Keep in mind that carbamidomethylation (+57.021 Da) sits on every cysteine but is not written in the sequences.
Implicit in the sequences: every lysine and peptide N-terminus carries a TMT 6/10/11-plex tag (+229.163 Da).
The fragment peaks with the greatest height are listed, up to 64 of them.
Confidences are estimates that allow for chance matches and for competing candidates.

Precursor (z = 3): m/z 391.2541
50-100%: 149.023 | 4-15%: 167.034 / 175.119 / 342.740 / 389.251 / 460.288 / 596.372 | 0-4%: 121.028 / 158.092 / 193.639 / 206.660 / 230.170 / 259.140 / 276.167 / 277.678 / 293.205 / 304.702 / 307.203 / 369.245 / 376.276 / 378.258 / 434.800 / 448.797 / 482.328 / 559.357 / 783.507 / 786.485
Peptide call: RLNVALTR (85%) or RLNVAITR (10%)
Mods: only the fixed ones | Matched intensity: 24% | Bond coverage: 6 of 7 | Precursor neutral mass: 1170.740 Da | Residues the ladder does not order: L2-N3
Ion assignments (first sequence):
158.092 y1-17
175.119 y1
193.639 b1^2
230.170 tag ion
259.140 y2-17
276.167 y2
307.203 b3^2
389.251 y3
448.797 b6^2
460.288 y4
482.328 b2-17
559.357 y5
596.372 b3-17
783.507 b5
786.485 y7

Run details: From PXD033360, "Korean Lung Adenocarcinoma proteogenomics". The sample originates from Homo sapiens. The digestion used trypsin. Peptides were fragmented with HCD and the spectra were recorded on Q Exactive.